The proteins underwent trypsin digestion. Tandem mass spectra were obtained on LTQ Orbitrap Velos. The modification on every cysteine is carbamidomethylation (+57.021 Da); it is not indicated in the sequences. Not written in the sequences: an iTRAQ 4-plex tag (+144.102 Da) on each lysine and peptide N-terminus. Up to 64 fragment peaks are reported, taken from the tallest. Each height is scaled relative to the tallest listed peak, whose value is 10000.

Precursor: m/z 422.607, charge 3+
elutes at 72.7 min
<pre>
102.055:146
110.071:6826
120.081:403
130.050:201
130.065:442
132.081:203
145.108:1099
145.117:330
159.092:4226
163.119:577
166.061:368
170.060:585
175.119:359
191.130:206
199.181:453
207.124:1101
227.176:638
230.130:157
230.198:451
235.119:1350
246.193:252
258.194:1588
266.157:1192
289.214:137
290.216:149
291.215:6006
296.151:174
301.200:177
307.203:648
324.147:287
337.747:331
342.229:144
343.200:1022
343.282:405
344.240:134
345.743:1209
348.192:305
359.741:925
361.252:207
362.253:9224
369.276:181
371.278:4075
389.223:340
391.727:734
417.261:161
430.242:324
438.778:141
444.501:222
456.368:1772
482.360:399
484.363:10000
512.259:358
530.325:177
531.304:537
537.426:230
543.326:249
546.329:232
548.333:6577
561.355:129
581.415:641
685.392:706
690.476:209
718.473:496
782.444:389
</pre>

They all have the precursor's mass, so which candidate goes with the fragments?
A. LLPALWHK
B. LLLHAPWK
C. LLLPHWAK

Answer: C

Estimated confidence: 99%
Annotation:
Imm-H 110.07
cleaved tag 145.11
Imm-W 159.09
internal LL-CO 199.18
internal PH-CO 207.12
internal LL 227.18
a1 230.20
internal PH 235.12
b1 258.19
y3-NH3(2+) 266.16
y1 291.22
internal HW-CO 296.15
internal HW 324.15
y4(2+) 343.20
a2 343.28
y2-H2O 344.24
b5(2+) 359.74
y2 362.25
b2 371.28
y5(2+) 391.73
a3 456.37
b3 484.36
y3-H2O 530.33
y3-NH3 531.30
y3 548.33
b4 581.42
y4 685.39
a5 690.48
b5 718.47
y5 782.44